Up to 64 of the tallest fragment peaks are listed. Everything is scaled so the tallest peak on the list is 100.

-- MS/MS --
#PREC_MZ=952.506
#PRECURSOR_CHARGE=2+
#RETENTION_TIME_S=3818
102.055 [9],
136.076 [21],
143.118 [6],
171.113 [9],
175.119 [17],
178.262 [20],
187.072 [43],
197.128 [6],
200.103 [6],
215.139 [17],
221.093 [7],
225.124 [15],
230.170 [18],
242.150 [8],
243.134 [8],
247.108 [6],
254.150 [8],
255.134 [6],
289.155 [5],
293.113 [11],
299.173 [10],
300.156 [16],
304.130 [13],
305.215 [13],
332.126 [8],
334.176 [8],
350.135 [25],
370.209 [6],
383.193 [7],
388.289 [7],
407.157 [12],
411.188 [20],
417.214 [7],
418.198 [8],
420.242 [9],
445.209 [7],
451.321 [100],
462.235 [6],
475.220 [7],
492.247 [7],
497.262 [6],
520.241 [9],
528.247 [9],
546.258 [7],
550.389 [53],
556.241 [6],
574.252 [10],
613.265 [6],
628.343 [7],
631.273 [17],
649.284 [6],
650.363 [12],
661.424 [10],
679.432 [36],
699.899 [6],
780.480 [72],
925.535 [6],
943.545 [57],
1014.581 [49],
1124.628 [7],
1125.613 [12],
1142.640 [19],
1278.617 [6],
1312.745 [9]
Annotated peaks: 102.055 (a1); 136.076 (imm Y); 143.118 (internal LG-CO); 171.113 (internal LG); 187.072 (internal GE); 200.103 (internal QA); 215.139 (a2); 221.093 (internal YG); 225.124 (b2-H2O); 242.150 (internal LQ); 243.134 (b2); 293.113 (internal EY); 299.173 (internal GLQ); 300.156 (b3); 305.215 (whole tag); 332.126 (internal GEY-H2O); 334.176 (internal YGL); 350.135 (internal GEY); 370.209 (internal GLQA); 407.157 (internal GEYG); 411.188 (b4-H2O); 451.321 (y1); 462.235 (internal YGLQ); 550.389 (y2); 574.252 (b5-H2O); 631.273 (b6-H2O); 649.284 (b6); 661.424 (y3-H2O); 679.432 (y3); 780.480 (y4); 925.535 (y5-H2O); 943.545 (y5); 1014.581 (y6); 1124.628 (y7-H2O); 1125.613 (y7-NH3); 1142.640 (y7); 1312.745 (y9)
Peptide: ELGEYGLQAYTEVK[TMTpro]
ID confidence: confident, 99%
Other possibilities: none found
Modifications: a TMTpro tag on K14
Monoisotopic mass: 1902.9899 Da
Share of listed intensity explained: 76%
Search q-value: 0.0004

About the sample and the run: Sampled organism(s): Mus musculus. Experimental condition: material: heart. The protein sample was treated with trypsin for digestion. Which instrument and fragmentation? Orbitrap Fusion Lumos and HCD.